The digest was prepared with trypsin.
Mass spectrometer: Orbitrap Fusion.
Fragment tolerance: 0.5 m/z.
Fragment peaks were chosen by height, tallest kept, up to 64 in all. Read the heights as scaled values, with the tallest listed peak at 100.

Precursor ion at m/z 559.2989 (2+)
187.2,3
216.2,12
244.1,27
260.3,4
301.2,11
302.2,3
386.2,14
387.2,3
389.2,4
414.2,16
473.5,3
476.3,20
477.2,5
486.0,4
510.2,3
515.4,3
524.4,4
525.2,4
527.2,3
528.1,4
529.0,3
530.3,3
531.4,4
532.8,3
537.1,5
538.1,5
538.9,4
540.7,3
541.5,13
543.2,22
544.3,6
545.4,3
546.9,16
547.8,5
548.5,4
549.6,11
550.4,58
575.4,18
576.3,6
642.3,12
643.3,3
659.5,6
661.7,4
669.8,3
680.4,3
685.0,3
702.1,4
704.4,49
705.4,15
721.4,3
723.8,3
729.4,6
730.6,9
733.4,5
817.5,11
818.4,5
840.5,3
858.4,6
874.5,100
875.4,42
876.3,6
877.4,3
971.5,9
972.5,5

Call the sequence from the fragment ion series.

In neutral form, the 2+ precursor at m/z 559.2989 has a mass of 1116.583 Da.

y series (read from the C-terminus; start 19.018, water plus a proton):
y2 260.3: +241.3 = a gap that may be K/Q + L/I (this step gives no order)
y3 389.2: +128.9 = E
y4 476.3: +87.1 = S
y5 575.4: +99.1 = V
y6 704.4: +129.0 = E
y7 817.5: +113.1 = L/I
y8 874.5: +57.0 = G
Between the last y ion and the whole peptide (MH+): 243.1 = a gap that may be D + K/Q, or E + N, or G + W, or R + S (this step gives no order)

b series, reading in from the N-terminus, initial value a proton (1.007):
b2 244.1: +243.1 = a gap that may be D + K/Q, or E + N, or G + W, or R + S (this step gives no order)
b3 301.2: +57.1 = G
b4 414.2: +113.0 = L/I
b5 543.2: +129.0 = E
b6 642.3: +99.1 = V
b7 729.4: +87.1 = S
b8 858.4: +129.0 = E
b9 971.5: +113.1 = L/I
Last b ion to MH+ minus water: 128.1 = K/Q

So far the sequence reads (243.1 Da)GLEVSEL(K/Q), with masses in place of the unread parts. I and L are not distinguished.

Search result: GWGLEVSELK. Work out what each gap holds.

GW accounts for the 243.1 gap (calc. 243.101).
Its calculated mass is 1116.582 Da, and the precursor gives 1116.583.

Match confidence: 0.99
Explained peaks:
874.5	y8
550.4	precursor-H2O^2+
704.4	y6
875.4	y8 isotope
244.1	b2
543.2	b5
476.3	y4
575.4	y5
414.2	b4
705.4	y6 isotope
386.2	a4
642.3	b6
216.2	a2
817.5	y7
301.2	b3
971.5	b9
544.3	b5 isotope
576.3	y5 isotope
729.4	b7
858.4	b8
972.5	b9 isotope
477.2	y4 isotope
818.4	y7 isotope
389.2	y3
525.2	b5-H2O
260.3	y2
643.3	b6 isotope
840.5	b8-H2O